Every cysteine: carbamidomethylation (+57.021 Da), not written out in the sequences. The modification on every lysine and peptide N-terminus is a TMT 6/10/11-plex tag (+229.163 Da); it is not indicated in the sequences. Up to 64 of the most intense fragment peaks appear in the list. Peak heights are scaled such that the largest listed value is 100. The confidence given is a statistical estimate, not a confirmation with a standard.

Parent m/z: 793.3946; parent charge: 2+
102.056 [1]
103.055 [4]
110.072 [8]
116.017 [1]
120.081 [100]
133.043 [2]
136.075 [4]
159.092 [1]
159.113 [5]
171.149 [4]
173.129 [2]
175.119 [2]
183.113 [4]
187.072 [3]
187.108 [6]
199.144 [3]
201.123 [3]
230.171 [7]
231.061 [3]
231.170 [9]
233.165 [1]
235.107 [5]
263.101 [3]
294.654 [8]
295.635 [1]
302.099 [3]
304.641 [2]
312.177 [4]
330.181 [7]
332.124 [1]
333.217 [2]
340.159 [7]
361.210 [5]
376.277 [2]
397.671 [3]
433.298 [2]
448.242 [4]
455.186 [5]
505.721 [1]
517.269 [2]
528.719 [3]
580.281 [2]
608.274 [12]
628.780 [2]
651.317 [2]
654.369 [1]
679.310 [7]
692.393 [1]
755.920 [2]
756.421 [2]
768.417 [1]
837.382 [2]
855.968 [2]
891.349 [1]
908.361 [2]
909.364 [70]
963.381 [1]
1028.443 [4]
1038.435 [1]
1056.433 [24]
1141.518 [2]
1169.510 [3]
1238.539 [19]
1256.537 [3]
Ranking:
1. MSCADDFLSVVL - 99%
Mods: only the fixed ones
Monoisotopic mass: 1584.7731 Da
Error: +1.0 ppm
Share of listed intensity explained: 78%
Bond coverage: 9 of 11
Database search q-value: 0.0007
Source protein: Albumin (ALB, A0A8C0P0P8)
Residues: 513-524
Organism: Canis lupus
Neutral mass: 1584.775 Da
Specificity: one end was not made by the enzyme
Stretches of unproven order: V11-L12
What each peak is:
102.056 [1] n/a
103.055 [4] n/a
110.072 [8] n/a
116.017 [1] n/a
120.081 [100] imm(F)
133.043 [2] imm(C(cam))
136.075 [4] n/a
159.092 [1] n/a
159.113 [5] int SV-CO
171.149 [4] int VV-CO
173.129 [2] int LS-CO
175.119 [2] n/a
183.113 [4] int LS-H2O
187.072 [3] int AD
187.108 [6] int SV
199.144 [3] int VV
201.123 [3] int LS
230.171 [7] cleaved tag
231.061 [3] int DD
231.170 [9] y2
233.165 [1] n/a
235.107 [5] int DF-CO
263.101 [3] int DF
294.654 [8] n/a
295.635 [1] n/a
302.099 [3] int ADD
304.641 [2] n/a
312.177 [4] n/a
330.181 [7] n/a
332.124 [1] n/a
333.217 [2] a1
340.159 [7] n/a
361.210 [5] b1
376.277 [2] n/a
397.671 [3] n/a
433.298 [2] n/a
448.242 [4] b2
455.186 [5] n/a
505.721 [1] n/a
517.269 [2] n/a
528.719 [3] n/a
580.281 [2] a3
608.274 [12] b3
628.780 [2] n/a
651.317 [2] a4
654.369 [1] n/a
679.310 [7] b4
692.393 [1] n/a
755.920 [2] n/a
756.421 [2] n/a
768.417 [1] n/a
837.382 [2] n/a
855.968 [2] n/a
891.349 [1] b6-H2O
908.361 [2] n/a
909.364 [70] b6
963.381 [1] n/a
1028.443 [4] a7
1038.435 [1] n/a
1056.433 [24] b7
1141.518 [2] a8
1169.510 [3] b8
1238.539 [19] b9-H2O
1256.537 [3] b9

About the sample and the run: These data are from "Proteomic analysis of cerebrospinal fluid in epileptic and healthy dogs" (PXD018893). The sample under study is from Canis lupus familiaris. Cerebrospinal fluid proteomes of healthy dogs, dogs with idiopathic epilepsy with or without antiepileptic medication, and dogs with seizures due to structural brain abnormalities were compared. Individual samples were TMT-labelled and multiplexed with a pooled internal standard. The sample: material: cerebrospinal fluid. The peptides result from digestion with trypsin. Acquired on Q Exactive Plus.